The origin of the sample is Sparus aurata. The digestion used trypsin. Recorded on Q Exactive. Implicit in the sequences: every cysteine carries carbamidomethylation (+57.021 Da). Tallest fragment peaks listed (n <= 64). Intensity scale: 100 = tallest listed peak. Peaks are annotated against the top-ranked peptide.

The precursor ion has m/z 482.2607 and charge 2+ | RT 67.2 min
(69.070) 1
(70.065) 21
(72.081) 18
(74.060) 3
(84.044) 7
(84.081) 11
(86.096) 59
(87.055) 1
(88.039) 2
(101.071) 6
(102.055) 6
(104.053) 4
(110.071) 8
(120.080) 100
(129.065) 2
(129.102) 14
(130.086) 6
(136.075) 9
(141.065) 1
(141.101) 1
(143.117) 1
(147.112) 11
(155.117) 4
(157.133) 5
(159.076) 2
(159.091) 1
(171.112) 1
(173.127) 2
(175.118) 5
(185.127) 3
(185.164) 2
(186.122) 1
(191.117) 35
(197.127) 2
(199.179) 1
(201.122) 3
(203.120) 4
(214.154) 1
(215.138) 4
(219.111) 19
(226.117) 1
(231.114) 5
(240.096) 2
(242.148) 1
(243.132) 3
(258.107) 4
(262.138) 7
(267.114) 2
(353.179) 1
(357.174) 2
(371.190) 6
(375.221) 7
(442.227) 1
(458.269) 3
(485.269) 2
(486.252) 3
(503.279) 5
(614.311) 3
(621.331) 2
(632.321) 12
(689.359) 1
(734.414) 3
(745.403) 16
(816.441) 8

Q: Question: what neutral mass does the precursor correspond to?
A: The neutral mass is 962.507 Da, from (m/z − 1.00728) × 2.

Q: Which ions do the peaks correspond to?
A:
* 120.080 = immonium F
* 86.096 = immonium L/I
* 191.117 = a2+
* 219.111 = b2+
* 745.403 = y6+
* 129.102 = y1-H2O+
* 632.321 = y5+
* 147.112 = y1+
* 84.081 = immonium K-NH3
* 816.441 = y7+
* 262.138 = y2+
* 375.221 = y3+
* 84.044 = immonium E-H2O
* 101.071 = immonium Q
* 130.086 = y1-NH3+
* 102.055 = immonium E
* 371.190 = int. IEQ
* 503.279 = y4+
* 157.133 = int. AI-CO
* 215.138 = int. IE-CO
* 258.107 = int. EQ
* 614.311 = y5-H2O+
* 243.132 = int. IE
* 486.252 = y4-NH3+
* 185.127 = int. AI
* 240.096 = int. EQ-H2O
* 485.269 = y4-H2O+
* 357.174 = int. QLD
* 88.039 = immonium D
* 214.154 = int. QL-CO
* 353.179 = int. IEQ-H2O
* 442.227 = int. AIEQ
* 242.148 = int. QL

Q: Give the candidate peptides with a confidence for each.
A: FAIEQLDK, 99%

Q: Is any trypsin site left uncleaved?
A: No, none.

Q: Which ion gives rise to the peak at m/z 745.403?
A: The signal at m/z 745.403 corresponds to y6+, namely the last 6 residues (IEQLDK), charge 1+.

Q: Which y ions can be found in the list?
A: y1, y2, y3, y4, y5, y6 and y7.